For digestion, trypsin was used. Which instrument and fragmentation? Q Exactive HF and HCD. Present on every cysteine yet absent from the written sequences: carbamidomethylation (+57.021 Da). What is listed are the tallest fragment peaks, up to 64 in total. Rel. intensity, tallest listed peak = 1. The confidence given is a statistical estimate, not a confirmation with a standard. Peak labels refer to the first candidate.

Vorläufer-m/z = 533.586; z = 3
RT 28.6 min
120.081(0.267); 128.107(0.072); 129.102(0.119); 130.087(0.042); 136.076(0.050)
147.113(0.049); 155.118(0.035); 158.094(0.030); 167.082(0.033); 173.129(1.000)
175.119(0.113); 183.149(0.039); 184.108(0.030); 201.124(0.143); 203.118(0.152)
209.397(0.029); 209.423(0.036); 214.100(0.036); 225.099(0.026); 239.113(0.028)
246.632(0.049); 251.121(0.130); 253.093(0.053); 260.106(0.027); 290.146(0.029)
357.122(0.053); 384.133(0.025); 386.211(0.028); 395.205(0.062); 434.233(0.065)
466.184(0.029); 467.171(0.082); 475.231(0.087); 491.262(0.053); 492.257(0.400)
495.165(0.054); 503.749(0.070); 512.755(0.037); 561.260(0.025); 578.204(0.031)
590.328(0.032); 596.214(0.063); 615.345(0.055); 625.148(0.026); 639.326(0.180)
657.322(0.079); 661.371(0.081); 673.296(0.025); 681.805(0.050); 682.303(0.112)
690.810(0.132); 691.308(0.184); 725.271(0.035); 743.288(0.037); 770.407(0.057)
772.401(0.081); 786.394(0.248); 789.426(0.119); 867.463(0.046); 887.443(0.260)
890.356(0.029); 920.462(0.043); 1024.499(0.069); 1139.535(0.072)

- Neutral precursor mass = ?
  In daltons, 1597.736, from (m/z − 1.00728) × 3.

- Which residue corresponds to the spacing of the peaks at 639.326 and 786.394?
  Gap 147.068: phenylalanine (F), residue mass 147.068.

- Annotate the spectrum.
  - 120.081: Imm-F
- 136.076: Imm-Y
- 158.094: y1-NH3
- 173.129: a2
- 175.119: y1
- 201.124: b2
- 225.099: internal DH-CO
- 239.113: internal HT
- 246.632: y4++
- 253.093: internal DH
- 260.106: internal QM
- 384.133: internal MDH
- 395.205: y3
- 475.231: y4-NH3
- 492.257: y4
- 503.749: y8-H2O++
- 512.755: y8++
- 561.260: y9-H2O++
- 639.326: y5
- 690.810: y11-H2O++
- 691.308: y11-NH3++
- 786.394: y6
- 887.443: y7
- 1024.499: y8
- 1139.535: y9

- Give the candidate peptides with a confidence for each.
  TVQMDHTFFPGYR
Assignment confidence: confident, 99%
Alternatives: none close
Probable co-eluting peptide: FMQAVTGWK, charge 2, m/z 534.27; its peaks: y1 147.113, y4 491.262, y5 590.328, y6 661.371, y7 789.426, y8 920.462